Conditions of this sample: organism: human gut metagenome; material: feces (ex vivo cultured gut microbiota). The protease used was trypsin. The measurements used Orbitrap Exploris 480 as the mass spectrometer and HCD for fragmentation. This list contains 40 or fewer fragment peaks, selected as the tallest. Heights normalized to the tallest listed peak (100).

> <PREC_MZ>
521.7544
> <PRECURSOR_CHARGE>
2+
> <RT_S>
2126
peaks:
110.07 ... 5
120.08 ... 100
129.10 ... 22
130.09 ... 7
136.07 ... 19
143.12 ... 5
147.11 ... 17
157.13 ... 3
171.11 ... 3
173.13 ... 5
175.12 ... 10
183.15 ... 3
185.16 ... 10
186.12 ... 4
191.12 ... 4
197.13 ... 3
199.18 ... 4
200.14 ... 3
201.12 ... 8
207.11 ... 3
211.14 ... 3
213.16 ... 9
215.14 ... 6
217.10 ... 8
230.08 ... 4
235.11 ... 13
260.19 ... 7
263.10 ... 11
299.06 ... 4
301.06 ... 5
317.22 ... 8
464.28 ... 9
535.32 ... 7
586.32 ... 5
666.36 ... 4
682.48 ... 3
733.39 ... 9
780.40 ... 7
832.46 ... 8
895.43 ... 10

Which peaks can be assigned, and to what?
| m/z | ion |
|---|---|
| 120.08 | F immonium |
| 129.10 | y1-H2O |
| 147.11 | y1 |
| 235.11 | a2 |
| 263.10 | b2 |
| 895.43 | y8 |
| 464.28 | y4 |
| 317.22 | y3 |
| 780.40 | y7 |
| 260.19 | y2 |
| 535.32 | y5 |
| 130.09 | y1-NH3 |
| 143.12 | internal GL-CO |
| 230.08 | internal DN |
| 666.36 | y6 |
| 171.11 | internal GL |

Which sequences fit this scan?
FDNMAFGLK [0.99]